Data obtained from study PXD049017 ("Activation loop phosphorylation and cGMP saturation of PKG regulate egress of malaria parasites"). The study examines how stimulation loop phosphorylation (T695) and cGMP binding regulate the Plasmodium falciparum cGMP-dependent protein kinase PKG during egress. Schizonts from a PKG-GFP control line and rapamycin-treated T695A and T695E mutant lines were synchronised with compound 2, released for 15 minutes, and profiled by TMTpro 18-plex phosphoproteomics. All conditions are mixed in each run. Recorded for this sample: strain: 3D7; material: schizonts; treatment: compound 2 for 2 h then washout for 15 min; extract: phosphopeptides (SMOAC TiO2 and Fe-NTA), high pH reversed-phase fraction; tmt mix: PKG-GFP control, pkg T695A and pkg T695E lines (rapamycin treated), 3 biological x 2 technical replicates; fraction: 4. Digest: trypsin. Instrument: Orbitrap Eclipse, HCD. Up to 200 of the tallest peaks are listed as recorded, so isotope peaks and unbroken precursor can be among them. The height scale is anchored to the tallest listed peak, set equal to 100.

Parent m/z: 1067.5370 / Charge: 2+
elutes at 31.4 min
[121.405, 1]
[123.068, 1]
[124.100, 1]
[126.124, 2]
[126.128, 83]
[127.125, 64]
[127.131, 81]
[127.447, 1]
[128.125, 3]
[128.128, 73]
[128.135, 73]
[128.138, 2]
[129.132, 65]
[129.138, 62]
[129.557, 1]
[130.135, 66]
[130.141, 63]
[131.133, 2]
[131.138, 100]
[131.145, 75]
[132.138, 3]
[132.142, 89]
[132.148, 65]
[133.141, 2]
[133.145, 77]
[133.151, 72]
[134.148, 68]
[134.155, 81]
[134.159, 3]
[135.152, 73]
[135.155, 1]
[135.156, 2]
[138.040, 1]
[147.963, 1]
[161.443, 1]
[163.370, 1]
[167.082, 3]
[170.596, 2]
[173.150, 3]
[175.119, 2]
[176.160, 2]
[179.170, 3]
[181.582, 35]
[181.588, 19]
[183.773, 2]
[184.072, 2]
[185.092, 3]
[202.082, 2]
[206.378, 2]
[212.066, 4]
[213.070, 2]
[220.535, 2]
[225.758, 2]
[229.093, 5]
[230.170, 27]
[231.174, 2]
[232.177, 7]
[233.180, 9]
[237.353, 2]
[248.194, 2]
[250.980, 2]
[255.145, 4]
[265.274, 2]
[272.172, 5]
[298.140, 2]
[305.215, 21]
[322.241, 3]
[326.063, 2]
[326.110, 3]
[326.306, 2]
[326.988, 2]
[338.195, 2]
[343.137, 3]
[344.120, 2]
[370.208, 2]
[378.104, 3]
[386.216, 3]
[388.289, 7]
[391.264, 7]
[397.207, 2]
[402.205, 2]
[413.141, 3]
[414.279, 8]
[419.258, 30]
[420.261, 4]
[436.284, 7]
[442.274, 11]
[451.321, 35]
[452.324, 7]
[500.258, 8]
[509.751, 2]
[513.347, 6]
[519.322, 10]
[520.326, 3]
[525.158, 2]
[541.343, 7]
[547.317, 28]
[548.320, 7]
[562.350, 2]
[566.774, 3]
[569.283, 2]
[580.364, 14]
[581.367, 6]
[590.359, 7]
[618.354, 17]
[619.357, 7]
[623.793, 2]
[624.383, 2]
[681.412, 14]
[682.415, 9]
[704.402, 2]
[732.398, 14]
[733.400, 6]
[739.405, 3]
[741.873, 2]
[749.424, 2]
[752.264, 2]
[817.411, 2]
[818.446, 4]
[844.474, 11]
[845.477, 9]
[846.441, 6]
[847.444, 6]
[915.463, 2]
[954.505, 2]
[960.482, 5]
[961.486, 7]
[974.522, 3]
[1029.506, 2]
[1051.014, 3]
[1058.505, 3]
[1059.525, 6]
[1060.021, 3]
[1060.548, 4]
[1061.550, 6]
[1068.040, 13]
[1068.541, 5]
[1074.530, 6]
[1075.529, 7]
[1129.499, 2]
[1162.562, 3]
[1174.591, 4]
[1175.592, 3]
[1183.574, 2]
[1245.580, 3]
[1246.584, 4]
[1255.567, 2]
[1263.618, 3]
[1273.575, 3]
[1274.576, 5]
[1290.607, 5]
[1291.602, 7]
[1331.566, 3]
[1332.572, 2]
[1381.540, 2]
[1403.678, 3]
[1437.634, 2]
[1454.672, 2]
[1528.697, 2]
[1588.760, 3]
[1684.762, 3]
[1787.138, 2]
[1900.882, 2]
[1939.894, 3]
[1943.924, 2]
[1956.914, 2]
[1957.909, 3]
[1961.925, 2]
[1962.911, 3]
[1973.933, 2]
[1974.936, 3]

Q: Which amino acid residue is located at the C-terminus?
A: It is lysine (K).

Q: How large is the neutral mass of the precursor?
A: It is 2133.059 Da, since (m/z − 1.00728) × 2 gives that value.

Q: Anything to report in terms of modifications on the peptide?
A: Yes. The peptide carries the following: a TMTpro tag on the N-terminus and a TMTpro tag on K13.

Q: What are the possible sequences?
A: [TMTpro]-NQANNNNSEYTEK[TMTpro]
Certainty: 0.99

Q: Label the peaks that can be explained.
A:
m/z 131.138: reporter ion
m/z 132.142: reporter ion
m/z 126.128: reporter ion
m/z 134.155: reporter ion
m/z 127.131: reporter ion
m/z 133.145: reporter ion
m/z 131.145: reporter ion
m/z 128.135: reporter ion
m/z 128.128: reporter ion
m/z 135.152: reporter ion
m/z 133.151: reporter ion
m/z 134.148: reporter ion
m/z 130.135: reporter ion
m/z 129.132: reporter ion
m/z 132.148: reporter ion
m/z 127.125: reporter ion
m/z 130.141: reporter ion
m/z 129.138: reporter ion
m/z 451.321: y1
m/z 419.258: b1
m/z 547.317: b2
m/z 305.215: whole tag
m/z 618.354: b3
m/z 681.412: y3
m/z 732.398: b4
m/z 580.364: y2
m/z 844.474: y4
m/z 519.322: a2
m/z 845.477: y4 13C
m/z 682.415: y3 13C
m/z 1075.529: b7 13C
m/z 452.324: y1 13C
m/z 391.264: a1
m/z 619.357: b3 13C
m/z 548.320: b2 13C
m/z 590.359: a3
m/z 1291.602: b9 13C
m/z 733.400: b4 13C
m/z 846.441: b5
m/z 847.444: b5 13C
m/z 581.367: y2 13C
m/z 1074.530: b7
m/z 960.482: b6
m/z 1290.607: b9
m/z 420.261: b1 13C
m/z 1174.591: y7
m/z 818.446: a5
m/z 1060.548: y6
m/z 132.138: reporter ion
m/z 1175.592: y7 13C
m/z 343.137: int(NNN)
m/z 134.159: reporter ion
m/z 520.326: a2 13C
m/z 128.125: reporter ion
m/z 1273.575: b9-NH3
m/z 704.402: a4
m/z 128.138: reporter ion
m/z 133.141: reporter ion
m/z 562.350: y2-H2O
m/z 131.133: reporter ion
m/z 126.124: reporter ion
m/z 135.156: reporter ion
m/z 135.155: reporter ion

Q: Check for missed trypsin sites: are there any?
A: No missed cleavages.

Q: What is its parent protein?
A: RRM domain-containing protein (PF3D7_1317300, A0A5K1K8R1), residues 250 to 262.